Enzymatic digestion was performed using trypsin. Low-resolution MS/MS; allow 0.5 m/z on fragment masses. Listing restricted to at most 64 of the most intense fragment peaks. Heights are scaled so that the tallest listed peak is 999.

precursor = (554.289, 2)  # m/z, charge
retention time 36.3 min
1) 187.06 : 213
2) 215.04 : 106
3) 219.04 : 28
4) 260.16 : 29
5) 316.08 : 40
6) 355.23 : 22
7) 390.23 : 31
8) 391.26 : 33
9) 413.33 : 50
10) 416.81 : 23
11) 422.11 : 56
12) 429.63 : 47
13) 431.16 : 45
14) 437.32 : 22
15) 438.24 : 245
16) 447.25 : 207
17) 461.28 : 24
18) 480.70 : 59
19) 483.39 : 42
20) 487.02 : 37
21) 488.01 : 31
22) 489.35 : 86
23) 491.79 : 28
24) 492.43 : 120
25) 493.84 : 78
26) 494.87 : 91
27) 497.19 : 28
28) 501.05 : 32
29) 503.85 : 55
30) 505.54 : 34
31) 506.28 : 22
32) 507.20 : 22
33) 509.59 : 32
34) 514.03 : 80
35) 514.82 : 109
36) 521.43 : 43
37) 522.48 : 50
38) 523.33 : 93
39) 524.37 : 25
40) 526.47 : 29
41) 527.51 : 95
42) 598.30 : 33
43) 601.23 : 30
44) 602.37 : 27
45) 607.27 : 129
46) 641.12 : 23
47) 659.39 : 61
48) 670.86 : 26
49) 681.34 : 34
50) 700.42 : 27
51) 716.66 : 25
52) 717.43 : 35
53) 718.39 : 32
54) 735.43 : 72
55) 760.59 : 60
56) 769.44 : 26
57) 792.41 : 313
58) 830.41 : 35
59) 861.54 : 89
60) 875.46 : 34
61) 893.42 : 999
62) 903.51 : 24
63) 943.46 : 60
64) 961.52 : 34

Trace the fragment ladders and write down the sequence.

Precursor record: m/z 554.289 | charge 2+ | neutral mass 1106.563 Da.

Stepping through the y ions from the C-terminus, beginning from water plus a proton (19.018):
y2 260.16: +241.14 = possibly K/Q + L/I
y3 391.26: +131.10 = M
y4 492.43: +101.17 = T
y5 607.27: +114.84 = D
y6 735.43: +128.16 = K/Q
y7 792.41: +56.98 = G
y8 893.42: +101.01 = T
Subtracting the last y ion from MH+: 214.15 = possibly D + V, or L/I + T

b series, reading in from the N-terminus, initial value a proton (1.007):
b2 215.04: +214.03 = possibly D + V, or L/I + T
b? 961.52: +746.48 = a gap that this step does not resolve
Delta (MH+ - H2O - last b): 128.04 = K/Q

Given the precursor mass, the b ion at 961.52 and the y ion at 260.16 break bonds that are 113.10 apart: L/I

The steps fix [214.03]TG(K/Q)DTML(K/Q), where a mass stands for residues that they leave open. I and L are not distinguished.

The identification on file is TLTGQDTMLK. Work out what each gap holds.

214.03 Da is TL, whose residues add up to 214.132.
Calculated mass 1106.564 Da; observed 1106.563 Da.

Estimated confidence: 99%
Fragment matches: 187.06 -> a2; 215.04 -> b2; 260.16 -> y2; 355.23 -> b4-H2O; 391.26 -> y3; 438.24 -> y8-H2O++; 447.25 -> y8++; 492.43 -> y4; 494.87 -> y9-H2O++; 598.30 -> b6-H2O; 607.27 -> y5; 735.43 -> y6; 792.41 -> y7; 830.41 -> b8-H2O; 875.46 -> y8-H2O; 893.42 -> y8; 943.46 -> b9-H2O; 961.52 -> b9